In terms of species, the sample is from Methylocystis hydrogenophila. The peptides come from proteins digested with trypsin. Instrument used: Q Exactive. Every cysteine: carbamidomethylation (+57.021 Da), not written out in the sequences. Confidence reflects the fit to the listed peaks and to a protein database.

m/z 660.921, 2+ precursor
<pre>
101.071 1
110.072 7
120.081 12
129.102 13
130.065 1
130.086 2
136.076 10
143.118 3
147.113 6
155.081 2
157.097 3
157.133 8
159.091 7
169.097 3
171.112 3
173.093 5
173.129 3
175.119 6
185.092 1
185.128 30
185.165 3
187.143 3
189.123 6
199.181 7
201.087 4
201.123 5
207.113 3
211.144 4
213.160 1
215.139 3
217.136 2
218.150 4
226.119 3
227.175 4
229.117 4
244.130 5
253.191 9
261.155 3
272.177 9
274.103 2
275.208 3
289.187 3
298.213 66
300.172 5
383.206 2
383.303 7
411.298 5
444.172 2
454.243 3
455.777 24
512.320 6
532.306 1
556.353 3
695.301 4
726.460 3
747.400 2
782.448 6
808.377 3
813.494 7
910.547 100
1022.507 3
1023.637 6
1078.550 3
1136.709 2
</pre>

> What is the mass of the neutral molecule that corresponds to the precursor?
Evaluating 2 × (m/z − 1.00728) gives 1319.827 Da.

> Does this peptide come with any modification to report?
Nope.

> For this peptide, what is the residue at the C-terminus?
K = lysine.

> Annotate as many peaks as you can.
147.113  y1
556.353  y5
726.460  y7
813.494  y8
910.547  y9
455.777  y9 2+
1023.637  y10
512.320  y10 2+
1136.709  y11
185.128  b2
298.213  b3
411.298  b4
129.102  y1-H2O
130.086  y1-NH3
157.133  a2
383.303  a4
143.118  int(GI-CO)
155.081  int(PG)
157.097  int(PS-CO)
171.112  int(GI)
185.092  int(PS)
185.165  int(IV-CO)
199.181  int(LL-CO)
211.144  int(LP)
213.160  int(IV)
227.175  int(LL)

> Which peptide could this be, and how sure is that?
LALLPSGIVRPGK
Probability: 99%
Other possibilities: none

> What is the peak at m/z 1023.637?
It is y10 at m/z 1023.637: the last 10 residues (LPSGIVRPGK), charge 1+.

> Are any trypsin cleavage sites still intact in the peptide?
None.